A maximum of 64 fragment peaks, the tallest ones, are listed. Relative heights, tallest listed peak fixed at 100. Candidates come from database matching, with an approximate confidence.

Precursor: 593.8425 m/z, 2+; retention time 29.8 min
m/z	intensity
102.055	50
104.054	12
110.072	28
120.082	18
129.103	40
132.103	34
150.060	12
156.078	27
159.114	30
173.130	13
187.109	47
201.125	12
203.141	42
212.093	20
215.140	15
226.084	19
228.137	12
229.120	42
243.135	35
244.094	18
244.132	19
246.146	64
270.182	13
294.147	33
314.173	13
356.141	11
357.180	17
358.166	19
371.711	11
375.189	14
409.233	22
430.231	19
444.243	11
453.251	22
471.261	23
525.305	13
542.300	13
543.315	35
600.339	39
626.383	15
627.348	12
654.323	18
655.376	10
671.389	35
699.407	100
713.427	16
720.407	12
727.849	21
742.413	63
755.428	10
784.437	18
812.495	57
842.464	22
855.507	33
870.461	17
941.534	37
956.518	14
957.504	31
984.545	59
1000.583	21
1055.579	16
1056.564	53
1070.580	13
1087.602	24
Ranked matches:
* VSDKIGVIENL	confident, 99%
Molecular formula: C52H91N13O18
Error: +8.4 ppm
Cleavages seen: 9 of 10
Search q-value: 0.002
Source protein: Phosphoglycerate kinase (pgk, A0A1M6C497)
Residues: 198-208
Fragment assignments:
  102.06 imm E
  132.10 y1
  159.11 a2
  187.11 b2
  228.14 y2-H2O
  229.12 y2-NH3
  246.15 y2
  270.18 int. IGV
  357.18 y3-H2O
  358.17 y3-NH3
  375.19 y3
  430.23 b4
  525.31 b5-H2O
  543.32 b5
  600.34 b6
  699.41 b7
  812.50 b8
  941.53 b9
  1055.58 b10
  1070.58 y10-NH3
  1087.60 y10

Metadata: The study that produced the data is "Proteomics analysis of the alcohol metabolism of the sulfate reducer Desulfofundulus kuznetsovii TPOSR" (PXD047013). The sample comes from Desulfofundulus sp. TPOSR. Experimental condition: strain: TPOSR (DSM 110707); genome: GCF_011393055.1; material: cells; treatment: methanol (20 mM) as electron donor; time: mid-exponential phase. Cleavage enzyme: trypsin. Recorded with HCD fragmentation (instrument: Orbitrap Exploris 480).